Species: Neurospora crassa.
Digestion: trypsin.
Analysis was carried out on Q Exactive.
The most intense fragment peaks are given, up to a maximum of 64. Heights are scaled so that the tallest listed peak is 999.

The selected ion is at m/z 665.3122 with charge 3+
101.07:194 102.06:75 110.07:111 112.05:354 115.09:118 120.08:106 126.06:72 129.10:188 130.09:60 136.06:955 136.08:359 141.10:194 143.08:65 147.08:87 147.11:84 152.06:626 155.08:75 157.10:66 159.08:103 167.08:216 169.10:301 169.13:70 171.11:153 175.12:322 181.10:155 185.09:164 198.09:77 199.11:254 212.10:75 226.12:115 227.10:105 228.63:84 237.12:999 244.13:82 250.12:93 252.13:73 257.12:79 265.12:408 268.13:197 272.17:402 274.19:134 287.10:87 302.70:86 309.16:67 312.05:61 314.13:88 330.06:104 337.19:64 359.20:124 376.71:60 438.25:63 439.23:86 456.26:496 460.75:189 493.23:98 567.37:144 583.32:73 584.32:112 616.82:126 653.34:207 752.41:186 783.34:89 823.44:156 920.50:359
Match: TYIDPTPSTPAVS(ph)QPPSR
Certainty: 99%
Also possible: -
Modifications: phosphorylation on S13; Chemical formula: C84H133N22O32P; Precursor error: -2.3 ppm; Share of listed intensity explained: 40%; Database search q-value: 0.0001; Protein match: Guanine nucleotide exchange factor Vps9 (NCU07301, V5IMU4); Protein positions: 90-107; Order not shown by the fragments: T1-Y2, I3-D4, P5-S13, P16-S17
Assigned peaks: immonium Q = 101.07 | immonium Y = 136.08 | y1 = 175.12 | y4 2+ = 228.63 | a2 = 237.12 | b2 = 265.12 | DPT internal = 314.13 | y3 = 359.20 | y7-H3PO4 2+ = 376.71 | y4-H2O = 438.25 | y4-NH3 = 439.23 | y4 = 456.26 | y9-H3PO4 2+ = 460.75 | b4 = 493.23 | y5 = 584.32 | y6-H3PO4 = 653.34 | y7-H3PO4 = 752.41 | y8-H3PO4 = 823.44 | y9-H3PO4 = 920.50